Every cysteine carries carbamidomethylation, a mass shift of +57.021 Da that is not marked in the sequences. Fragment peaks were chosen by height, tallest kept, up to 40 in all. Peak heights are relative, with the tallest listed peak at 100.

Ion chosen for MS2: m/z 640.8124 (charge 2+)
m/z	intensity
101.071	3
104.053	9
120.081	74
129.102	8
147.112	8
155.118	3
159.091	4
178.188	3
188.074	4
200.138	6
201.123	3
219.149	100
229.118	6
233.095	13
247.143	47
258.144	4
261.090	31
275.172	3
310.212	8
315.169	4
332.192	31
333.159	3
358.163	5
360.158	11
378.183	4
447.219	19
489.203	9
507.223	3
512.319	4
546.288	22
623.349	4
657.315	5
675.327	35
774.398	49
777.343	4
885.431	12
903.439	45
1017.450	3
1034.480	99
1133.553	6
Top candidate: FVMEVEVDGQK
Match probability: 0.99
Calculated mass: 1279.6118 Da | Error: -1.2 ppm | Explained intensity: 94% | Backbone bonds with an ion: 10 of 10 | Residues whose order the peaks leave open: none
Fragment ions:
101.071  immonium Q
104.053  immonium M
120.081  immonium F
129.102  y1-H2O
147.112  y1
201.123  internal EV-CO
219.149  a2
229.118  internal EV
233.095  internal ME-CO
247.143  b2
258.144  y2-NH3
261.090  internal ME
275.172  y2
315.169  y3-NH3
332.192  y3
358.163  internal EVE
360.158  internal VME
378.183  b3
447.219  y4
489.203  internal MEVE
507.223  b4
546.288  y5
657.315  y6-H2O
675.327  y6
774.398  y7
885.431  y8-H2O
903.439  y8
1017.450  y9-NH3
1034.480  y9
1133.553  y10

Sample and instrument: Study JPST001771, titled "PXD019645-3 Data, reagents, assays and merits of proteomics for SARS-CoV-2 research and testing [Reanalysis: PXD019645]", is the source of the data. Proteolysis was carried out with trypsin. Measurements were performed with Orbitrap Fusion Lumos as the instrument.